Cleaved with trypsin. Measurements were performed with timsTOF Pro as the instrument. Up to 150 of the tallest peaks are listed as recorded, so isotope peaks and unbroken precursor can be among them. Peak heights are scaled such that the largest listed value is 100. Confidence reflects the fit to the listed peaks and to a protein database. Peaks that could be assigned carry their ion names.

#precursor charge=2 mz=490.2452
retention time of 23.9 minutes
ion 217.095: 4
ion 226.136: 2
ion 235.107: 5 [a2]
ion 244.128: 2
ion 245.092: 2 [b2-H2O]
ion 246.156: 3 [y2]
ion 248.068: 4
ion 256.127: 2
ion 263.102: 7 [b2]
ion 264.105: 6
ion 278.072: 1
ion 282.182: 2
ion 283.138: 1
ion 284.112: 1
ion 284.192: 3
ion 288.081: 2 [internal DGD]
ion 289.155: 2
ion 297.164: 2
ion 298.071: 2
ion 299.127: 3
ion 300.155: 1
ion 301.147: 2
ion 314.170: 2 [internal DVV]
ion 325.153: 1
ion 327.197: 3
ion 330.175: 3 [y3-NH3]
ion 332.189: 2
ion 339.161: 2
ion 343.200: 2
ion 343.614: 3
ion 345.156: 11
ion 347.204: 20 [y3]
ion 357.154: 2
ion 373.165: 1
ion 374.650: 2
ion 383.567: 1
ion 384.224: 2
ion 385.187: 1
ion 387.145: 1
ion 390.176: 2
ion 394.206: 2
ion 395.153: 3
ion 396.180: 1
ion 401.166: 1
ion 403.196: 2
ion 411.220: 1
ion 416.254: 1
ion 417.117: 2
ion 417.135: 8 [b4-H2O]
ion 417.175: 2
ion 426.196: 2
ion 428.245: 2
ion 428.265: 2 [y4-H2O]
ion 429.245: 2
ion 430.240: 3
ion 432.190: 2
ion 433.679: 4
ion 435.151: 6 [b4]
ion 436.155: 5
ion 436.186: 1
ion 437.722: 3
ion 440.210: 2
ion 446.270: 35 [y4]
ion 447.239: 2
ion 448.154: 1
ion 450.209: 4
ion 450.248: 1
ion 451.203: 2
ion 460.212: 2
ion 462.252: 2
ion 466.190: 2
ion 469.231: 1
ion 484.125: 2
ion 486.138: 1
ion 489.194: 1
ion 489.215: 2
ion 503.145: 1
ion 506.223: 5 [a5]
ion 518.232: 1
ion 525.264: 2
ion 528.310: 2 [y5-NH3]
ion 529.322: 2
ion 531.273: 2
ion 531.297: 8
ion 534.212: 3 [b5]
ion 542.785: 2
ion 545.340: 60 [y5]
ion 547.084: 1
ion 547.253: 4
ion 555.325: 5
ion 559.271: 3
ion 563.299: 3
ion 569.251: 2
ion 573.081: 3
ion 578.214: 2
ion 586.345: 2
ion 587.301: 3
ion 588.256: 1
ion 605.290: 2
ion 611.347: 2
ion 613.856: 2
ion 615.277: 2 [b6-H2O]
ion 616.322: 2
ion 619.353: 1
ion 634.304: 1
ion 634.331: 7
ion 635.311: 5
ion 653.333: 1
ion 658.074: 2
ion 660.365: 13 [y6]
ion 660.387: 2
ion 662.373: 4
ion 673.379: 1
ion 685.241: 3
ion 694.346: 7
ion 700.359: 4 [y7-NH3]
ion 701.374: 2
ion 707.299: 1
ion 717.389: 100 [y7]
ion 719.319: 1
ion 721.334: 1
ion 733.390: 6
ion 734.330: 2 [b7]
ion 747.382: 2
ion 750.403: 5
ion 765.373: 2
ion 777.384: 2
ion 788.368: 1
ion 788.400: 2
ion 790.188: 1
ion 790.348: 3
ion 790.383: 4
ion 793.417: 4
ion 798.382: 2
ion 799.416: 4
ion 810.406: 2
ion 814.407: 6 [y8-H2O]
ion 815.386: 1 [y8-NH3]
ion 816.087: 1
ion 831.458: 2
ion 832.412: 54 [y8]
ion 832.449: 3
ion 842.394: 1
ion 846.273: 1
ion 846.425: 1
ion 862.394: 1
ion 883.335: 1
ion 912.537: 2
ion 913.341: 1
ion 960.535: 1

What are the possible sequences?
FDGDVVTAR (99%)

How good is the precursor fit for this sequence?
Referenced to the computed m/z of 490.2458, the error is -1.2 ppm.

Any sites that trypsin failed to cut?
Zero missed sites.

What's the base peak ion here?
The identity of the m/z 717.389 peak is y7: the last 7 residues (GDVVTAR), charge 1+.